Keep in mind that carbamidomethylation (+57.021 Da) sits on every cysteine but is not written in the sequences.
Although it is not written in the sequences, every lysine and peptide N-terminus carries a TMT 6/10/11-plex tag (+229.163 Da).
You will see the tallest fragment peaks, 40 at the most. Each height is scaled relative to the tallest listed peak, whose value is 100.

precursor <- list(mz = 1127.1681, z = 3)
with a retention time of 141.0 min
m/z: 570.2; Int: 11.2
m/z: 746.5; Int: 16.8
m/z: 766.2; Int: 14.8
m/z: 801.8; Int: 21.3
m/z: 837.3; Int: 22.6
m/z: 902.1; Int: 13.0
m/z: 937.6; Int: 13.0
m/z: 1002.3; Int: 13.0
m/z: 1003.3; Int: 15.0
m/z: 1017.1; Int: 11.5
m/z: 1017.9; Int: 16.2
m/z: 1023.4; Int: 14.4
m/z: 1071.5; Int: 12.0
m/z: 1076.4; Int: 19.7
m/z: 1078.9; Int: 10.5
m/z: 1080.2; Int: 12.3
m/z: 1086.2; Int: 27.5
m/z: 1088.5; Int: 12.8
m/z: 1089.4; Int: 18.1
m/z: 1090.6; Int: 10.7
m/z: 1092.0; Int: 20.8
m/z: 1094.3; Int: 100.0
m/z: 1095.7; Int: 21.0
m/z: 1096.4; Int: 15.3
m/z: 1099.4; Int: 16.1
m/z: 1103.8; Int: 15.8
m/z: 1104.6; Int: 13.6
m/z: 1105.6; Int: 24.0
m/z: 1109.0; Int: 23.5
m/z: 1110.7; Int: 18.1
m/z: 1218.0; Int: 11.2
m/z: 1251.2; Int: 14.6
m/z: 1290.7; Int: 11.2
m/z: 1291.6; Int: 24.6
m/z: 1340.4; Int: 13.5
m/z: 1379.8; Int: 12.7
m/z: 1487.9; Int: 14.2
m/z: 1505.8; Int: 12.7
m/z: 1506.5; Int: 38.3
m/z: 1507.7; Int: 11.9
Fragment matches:
1506.5	y12
801.8	b12²⁺
902.1	b14²⁺
1017.9	b16²⁺
1505.8	b25-H3PO4²⁺
570.2	b3 or b8²⁺
837.3	b13²⁺ or y21³⁺
937.6	b15²⁺ or y24³⁺
1094.3	p-H3PO4³⁺
1507.7	y12 iso1
Proposed peptide: NIIEATHMYDNAAEACSTTEEVFNS(+79.97)PR (likely, 70%); or NIIEATHMYDNAAEACS(+79.97)TTEEVFNSPR (long shot, 5%); or something else (long shot, 25%)
Same sequence; the site is what is uncertain.
Observed mass: 3378.482 Da

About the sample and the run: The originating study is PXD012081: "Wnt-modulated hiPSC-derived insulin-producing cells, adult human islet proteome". Organism(s): Homo sapiens. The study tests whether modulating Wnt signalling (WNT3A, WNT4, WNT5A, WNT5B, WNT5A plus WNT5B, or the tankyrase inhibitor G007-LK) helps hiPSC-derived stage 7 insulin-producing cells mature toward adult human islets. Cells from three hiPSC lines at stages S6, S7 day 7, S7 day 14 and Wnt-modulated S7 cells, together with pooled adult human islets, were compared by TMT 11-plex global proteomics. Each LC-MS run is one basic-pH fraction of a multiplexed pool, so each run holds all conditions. Experimental condition: run type: fraction series; material: hiPSC-derived pancreatic endocrine cells and adult pancreatic islets (mixed in TMT pool); extract: basic pH reversed-phase peptide fraction. The digestion used trypsin. Spectra from Orbitrap Fusion, fragmentation method CID. Expect fragment mass errors of up to 0.5 m/z.